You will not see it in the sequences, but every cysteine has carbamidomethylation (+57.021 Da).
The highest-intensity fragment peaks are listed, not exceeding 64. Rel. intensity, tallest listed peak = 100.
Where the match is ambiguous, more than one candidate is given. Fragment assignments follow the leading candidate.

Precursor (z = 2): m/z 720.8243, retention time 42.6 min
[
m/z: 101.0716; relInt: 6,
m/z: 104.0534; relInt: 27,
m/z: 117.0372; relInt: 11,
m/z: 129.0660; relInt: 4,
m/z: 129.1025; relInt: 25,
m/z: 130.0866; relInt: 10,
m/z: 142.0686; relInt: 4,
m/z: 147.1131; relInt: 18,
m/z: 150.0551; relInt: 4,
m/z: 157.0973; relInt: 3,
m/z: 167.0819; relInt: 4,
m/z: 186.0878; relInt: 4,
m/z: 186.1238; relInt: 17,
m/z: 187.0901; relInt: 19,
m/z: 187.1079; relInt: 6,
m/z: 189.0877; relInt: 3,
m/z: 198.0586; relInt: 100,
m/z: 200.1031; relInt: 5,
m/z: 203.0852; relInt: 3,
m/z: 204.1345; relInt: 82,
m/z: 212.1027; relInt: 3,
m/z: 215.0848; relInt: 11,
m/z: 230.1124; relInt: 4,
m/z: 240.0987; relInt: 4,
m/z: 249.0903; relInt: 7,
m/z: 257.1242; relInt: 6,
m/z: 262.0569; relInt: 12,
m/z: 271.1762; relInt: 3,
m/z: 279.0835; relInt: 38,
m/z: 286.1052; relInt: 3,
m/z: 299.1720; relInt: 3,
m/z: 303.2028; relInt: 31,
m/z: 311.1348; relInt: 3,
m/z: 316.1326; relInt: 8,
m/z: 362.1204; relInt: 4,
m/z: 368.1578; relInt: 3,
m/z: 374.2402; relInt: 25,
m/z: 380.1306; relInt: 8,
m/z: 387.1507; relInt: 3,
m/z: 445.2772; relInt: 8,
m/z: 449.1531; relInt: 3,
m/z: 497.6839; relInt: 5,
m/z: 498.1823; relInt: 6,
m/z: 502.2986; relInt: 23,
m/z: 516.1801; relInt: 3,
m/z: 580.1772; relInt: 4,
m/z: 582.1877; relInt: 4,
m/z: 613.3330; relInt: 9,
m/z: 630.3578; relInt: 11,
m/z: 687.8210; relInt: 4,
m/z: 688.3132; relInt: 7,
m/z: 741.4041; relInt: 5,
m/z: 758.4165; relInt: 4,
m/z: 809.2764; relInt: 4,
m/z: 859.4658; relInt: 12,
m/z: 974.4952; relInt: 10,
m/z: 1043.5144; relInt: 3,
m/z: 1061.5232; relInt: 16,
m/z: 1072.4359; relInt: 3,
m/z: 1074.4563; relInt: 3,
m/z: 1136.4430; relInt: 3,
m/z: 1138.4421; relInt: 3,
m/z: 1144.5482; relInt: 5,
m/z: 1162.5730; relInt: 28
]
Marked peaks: {"y1": 147.1131, "y2": 204.1345, "y3": 303.2028, "y4": 374.2402, "y5": 445.2772, "y6": 502.2986, "y7": 630.3578, "y8": 758.4165, "y9": 859.4658, "y10": 974.4952, "y11": 1061.5232, "y12": 1162.5730, "b2": 279.0835, "b3": 380.1306, "b5": 582.1877, "b11": 1138.4421, "y1-H2O": 129.1025, "y1-NH3": 130.0866, "y2-H2O": 186.1238, "y2-NH3": 187.1079, "y7-NH3": 613.3330, "y11-H2O": 1043.5144, "b2-CH4SO": 215.0848, "b3-CH4SO": 316.1326, "b3-H2O": 362.1204, "b4-H2O": 449.1531, "b11-CH4SO": 1074.4563, "internal-GA": 129.0660, "internal-VG": 157.0973, "internal-QG": 186.0878, "internal-TS": 189.0877, "internal-GAA": 200.1031, "internal-TQ-H2O": 212.1027, "internal-TQ": 230.1124, "internal-M(ox)T": 249.0903, "internal-QQ": 257.1242, "internal-GAAV": 299.1720, "imm(Q)": 101.0716, "imm(M)": 104.0534}
Rank 1: MM(ox)TSDTQQGAAVGK
How sure: 0.80
Could also be: M(ox)MTSDTQQGAAVGK, 0.20
Protein: Receptor family ligand-binding protein (L490_1822, A0ABR4RCL6)
Observed mass: 1439.634 Da

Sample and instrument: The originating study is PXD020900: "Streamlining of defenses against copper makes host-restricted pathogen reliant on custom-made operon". The sample was obtained from Bordetella bronchiseptica. Sample conditions: material: cells; medium: Stainer-Scholte medium. enzyme=trypsin. Measured on Q Exactive.